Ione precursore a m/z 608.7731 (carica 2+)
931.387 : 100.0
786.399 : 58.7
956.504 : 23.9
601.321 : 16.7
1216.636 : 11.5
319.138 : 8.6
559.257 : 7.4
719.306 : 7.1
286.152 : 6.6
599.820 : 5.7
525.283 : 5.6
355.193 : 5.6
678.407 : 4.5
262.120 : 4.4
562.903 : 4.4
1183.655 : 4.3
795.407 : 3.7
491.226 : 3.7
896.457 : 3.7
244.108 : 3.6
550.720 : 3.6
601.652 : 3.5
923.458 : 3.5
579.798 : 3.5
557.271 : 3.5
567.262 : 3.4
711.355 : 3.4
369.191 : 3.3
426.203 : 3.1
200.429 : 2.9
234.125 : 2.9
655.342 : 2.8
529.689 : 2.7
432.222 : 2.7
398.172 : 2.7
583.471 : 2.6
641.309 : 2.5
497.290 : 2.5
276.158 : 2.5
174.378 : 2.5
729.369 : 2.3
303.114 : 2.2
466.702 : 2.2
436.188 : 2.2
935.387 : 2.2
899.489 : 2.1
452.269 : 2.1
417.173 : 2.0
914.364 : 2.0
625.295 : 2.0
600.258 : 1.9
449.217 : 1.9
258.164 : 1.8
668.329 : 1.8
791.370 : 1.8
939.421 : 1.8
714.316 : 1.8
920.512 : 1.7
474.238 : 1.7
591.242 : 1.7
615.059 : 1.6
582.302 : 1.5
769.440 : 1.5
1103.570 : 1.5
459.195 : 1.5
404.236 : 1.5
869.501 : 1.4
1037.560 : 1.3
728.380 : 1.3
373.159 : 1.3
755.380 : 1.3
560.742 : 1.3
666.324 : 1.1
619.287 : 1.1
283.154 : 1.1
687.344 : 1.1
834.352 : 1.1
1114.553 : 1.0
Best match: VWPDNDWER
Estimated probability: 80%
Also possible: other - 20%
Assignments: 719.306 y5, 834.352 y6, 931.387 y7, 286.152 b2, 914.364 y7-NH3, 550.720 y8-NH3(2+), 258.164 a2, 600.258 parent-NH3(2+)

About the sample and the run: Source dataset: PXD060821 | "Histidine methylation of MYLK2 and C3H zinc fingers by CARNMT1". Organisms in this study: Caenorhabditis elegans and Homo sapiens. For digestion, trypsin was used. Recorded on timsTOF Pro.